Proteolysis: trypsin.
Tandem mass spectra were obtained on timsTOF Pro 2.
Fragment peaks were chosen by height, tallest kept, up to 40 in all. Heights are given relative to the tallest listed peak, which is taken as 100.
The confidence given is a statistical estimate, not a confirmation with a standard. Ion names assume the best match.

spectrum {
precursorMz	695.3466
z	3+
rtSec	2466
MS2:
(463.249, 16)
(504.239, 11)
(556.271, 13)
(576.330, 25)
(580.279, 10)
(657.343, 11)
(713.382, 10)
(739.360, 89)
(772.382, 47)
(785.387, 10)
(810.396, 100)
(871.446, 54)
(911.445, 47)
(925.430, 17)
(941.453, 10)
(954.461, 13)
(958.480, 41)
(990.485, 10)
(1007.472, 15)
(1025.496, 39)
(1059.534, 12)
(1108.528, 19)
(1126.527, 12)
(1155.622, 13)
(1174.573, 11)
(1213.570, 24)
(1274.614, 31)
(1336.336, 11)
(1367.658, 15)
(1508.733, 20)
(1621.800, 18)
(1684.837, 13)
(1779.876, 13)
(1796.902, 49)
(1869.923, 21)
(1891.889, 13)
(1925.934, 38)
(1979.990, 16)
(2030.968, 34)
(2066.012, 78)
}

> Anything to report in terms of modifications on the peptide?
Yes, the peptide has dioxidation on M14.

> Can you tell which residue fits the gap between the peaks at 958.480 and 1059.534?
A residue mass of 101.048, that of threonine (T), matches the observed gap of 101.054.

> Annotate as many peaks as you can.
y4 at 463.249 | y5 at 576.330 | y6 at 739.360 | y7 at 810.396 | y8 at 911.445 | y9 at 1025.496 | y10 at 1126.527 | y11 at 1213.570 | y14 2+ at 785.387 | y16 at 1796.902 | y17 at 1925.934 | b7 at 772.382 | b8 at 871.446 | b9 at 958.480 | b10 at 1059.534 | b12 at 1274.614 | y9-H2O at 1007.472 | y9-H2O 2+ at 504.239 | y10-H2O at 1108.528 | y16-NH3 at 1779.876 | y17-H2O 2+ at 954.461 | y18-NH3 2+ at 990.485 | b9-NH3 at 941.453

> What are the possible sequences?
SAELNKEVSTNTAM[Dioxidation]IQTSK
Reliability: 90%

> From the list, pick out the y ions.
y4, y5, y6, y7, y8, y9, y10, y11, y14, y16 and y17.

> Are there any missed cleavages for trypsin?
1, on the C-terminal side of K6.

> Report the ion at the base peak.
What appears at m/z 810.396 is y7, namely the last 7 residues (AMIQTSK), charge 1+.

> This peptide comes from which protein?
Keratin, type I cytoskeletal 13 (KRT13, P13646), residues 300 to 318.